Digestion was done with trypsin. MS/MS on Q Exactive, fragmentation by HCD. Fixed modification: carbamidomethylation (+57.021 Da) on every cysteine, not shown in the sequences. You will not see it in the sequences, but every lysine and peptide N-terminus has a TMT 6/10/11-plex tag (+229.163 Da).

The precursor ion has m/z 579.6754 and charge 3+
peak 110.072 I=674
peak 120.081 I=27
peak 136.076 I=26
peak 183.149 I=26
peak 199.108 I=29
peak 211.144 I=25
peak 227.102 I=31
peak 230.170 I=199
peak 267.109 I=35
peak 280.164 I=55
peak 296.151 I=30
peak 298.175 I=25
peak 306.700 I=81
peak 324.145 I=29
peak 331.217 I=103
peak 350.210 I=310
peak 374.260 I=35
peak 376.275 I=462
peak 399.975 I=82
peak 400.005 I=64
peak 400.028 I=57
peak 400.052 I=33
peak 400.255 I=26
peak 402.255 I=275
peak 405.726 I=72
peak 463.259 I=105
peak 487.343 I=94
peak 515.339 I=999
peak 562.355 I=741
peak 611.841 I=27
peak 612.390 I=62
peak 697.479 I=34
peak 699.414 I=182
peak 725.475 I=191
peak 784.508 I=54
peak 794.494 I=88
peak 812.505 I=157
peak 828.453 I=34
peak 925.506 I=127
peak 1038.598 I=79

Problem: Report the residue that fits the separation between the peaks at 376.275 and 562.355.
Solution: The peaks are 186.080 apart, matching tryptophan (W) with residue mass 186.079.

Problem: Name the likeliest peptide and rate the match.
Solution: TALPLSPEHWK
Confidence: firm

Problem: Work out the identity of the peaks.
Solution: imm H (110.072); internal LP-CO (183.149); internal PE-CO (199.108); internal LP (211.144); internal PE (227.102); intact tag (230.170); internal EH (267.109); internal PLS-H2O (280.164); internal HW-CO (296.151); internal PLS (298.175); internal HW (324.145); b1 (331.217); y3 2+ (350.210); a2 (374.260); y1 (376.275); b2 (402.255); y4-H2O 2+ (405.726); y5 2+ (463.259); a3 (487.343); b3 (515.339); y2 (562.355); y8 2+ (611.841); b4 (612.390); a5 (697.479); y3 (699.414); b5 (725.475); a6 (784.508); b6-H2O (794.494); b6 (812.505); y4 (828.453); y5 (925.506); b8 (1038.598)

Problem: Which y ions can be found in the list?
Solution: y1, y2, y3, y4, y5 and y8.